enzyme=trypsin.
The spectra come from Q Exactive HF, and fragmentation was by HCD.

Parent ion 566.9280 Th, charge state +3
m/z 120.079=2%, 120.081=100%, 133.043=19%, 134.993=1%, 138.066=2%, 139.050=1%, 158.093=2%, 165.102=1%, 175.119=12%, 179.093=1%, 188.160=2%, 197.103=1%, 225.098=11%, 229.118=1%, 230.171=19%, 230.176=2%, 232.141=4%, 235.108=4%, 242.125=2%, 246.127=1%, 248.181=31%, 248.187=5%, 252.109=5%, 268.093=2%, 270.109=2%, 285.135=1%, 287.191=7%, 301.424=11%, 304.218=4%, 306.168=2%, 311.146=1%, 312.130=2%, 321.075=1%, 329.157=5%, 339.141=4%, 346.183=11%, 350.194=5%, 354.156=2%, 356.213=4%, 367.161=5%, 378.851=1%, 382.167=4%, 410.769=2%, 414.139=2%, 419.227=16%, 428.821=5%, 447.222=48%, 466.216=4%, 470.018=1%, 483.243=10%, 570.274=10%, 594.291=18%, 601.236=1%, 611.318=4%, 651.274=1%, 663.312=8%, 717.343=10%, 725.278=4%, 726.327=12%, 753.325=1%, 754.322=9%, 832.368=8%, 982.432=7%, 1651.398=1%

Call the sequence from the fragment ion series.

Neutral precursor mass: 1697.762 Da, from m/z 566.9280 at charge 3+.

Reading from the C-terminal end, the y series starts at water plus a proton (19.018):
y1 175.119: +156.101 = R
y2 232.141: +57.022 = G
y3 346.183: +114.042 = N
y4 483.243: +137.060 = H
y5 570.274: +87.031 = S
y6 717.343: +147.069 = F
y7 832.368: +115.025 = D
Gap from the last y ion to MH+: 866.40 = an open gap

Start at 1.007 (a proton) and follow the b series from the N-terminus:
b1 287.191: +286.184 = G with the terminal +229.16
b2 447.222: +160.031 = C(+57.02)
b3 594.291: +147.069 = F
b4 754.322: +160.031 = C(+57.02)
b6 982.432: +228.110 = a gap that could be D + L/I, or E + V, or M + P

From b 754.322, y 832.368 and the neutral mass: 113.09 = L/I

The peptide in the match is [+229.1629]-GC[+57.0215]FC[+57.0215]LDFSHNGR, at 1697.761 Da by calculation. The ladders do not distinguish L from I.

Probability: 0.99
Peaks accounted for: 120.081 imm F | 447.222 b2 | 133.043 imm C(cam) | 230.171 whole tag | 594.291 b3 | 419.227 a2 | 175.119 y1 | 726.327 a4 | 346.183 y3 | 225.098 int(SH) | 570.274 y5 | 483.243 y4 | 717.343 y6 | 754.322 b4 | 832.368 y7 | 982.432 b6 | 287.191 b1 | 329.157 y3-NH3 | 252.109 int(HN) | 232.141 y2 | 235.108 int(FS) | 466.216 y4-NH3 | 339.141 int(SHN) | 242.125 y4^2 | 158.093 y1-NH3 | 197.103 int(SH-CO) | 229.118 int(LD)